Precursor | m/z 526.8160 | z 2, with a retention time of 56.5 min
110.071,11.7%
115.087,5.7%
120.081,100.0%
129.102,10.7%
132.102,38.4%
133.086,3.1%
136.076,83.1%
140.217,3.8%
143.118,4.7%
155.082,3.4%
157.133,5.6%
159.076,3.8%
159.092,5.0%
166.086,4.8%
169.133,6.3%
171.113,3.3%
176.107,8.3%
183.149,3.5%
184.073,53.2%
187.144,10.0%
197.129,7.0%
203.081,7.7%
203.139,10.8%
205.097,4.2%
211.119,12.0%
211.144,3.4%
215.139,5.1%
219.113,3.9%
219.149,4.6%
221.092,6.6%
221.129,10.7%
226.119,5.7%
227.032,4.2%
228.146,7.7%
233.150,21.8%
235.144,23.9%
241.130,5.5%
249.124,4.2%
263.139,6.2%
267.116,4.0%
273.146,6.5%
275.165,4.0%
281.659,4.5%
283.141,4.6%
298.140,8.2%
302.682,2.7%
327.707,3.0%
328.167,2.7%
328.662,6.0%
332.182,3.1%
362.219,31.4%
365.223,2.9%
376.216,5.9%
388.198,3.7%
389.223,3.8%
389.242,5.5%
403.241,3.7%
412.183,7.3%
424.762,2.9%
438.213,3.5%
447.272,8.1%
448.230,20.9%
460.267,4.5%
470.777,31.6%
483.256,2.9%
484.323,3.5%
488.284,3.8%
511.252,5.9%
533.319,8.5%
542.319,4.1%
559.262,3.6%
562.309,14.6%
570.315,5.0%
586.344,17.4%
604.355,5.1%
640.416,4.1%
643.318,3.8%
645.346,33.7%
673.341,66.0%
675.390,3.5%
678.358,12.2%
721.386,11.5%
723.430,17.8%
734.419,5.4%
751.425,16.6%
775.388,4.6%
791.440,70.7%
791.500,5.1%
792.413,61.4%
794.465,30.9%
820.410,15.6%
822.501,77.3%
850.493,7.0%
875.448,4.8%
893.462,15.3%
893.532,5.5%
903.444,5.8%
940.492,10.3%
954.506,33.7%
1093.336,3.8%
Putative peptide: TRFKAFVAI
Probability correct: 98%
Chemical formula: C51H81N13O11
Calculated monoisotopic mass: 1051.6179 Da
Cleavages seen: 5 of 8
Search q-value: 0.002
From protein: Small ribosomal subunit protein uS5 (RPS2, P15880)
Position in protein: 122-130
Protein's organism: Homo sapiens
Precursor neutral mass: 1051.617 Da
Order not fixed by the main ion series: T1-K4
Labelled peaks: y1+ at 132.102; y2+ at 203.139; b4+ at 533.319; b5+ at 604.355; b5++ at 302.682; b6+ at 751.425; b6++ at 376.216; b7+ at 850.493; b2-NH3+ at 241.130; b3-NH3+ at 388.198; b5-H2O+ at 586.344; a6+ at 723.430; a7+ at 822.501; immonium F at 120.081

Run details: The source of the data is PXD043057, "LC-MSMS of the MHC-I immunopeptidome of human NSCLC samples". Derived from Homo sapiens. Frozen tumor tissue homogenized in CHAPS lysis buffer; MHC I complexes immunoprecipitated with W6/32 antibody beads, acid-eluted, peptides desalted on C18 stage tips; label-free nanoLC-MS/MS (C18, positive mode) on Q Exactive HF or Orbitrap Exploris 480. Experimental condition: material: lung tumor tissue; clinical group: non-small cell lung carcinoma; extract: MHC class I immunoprecipitation (W6/32), eluted peptides. The experiment did not involve protease digestion of the sample.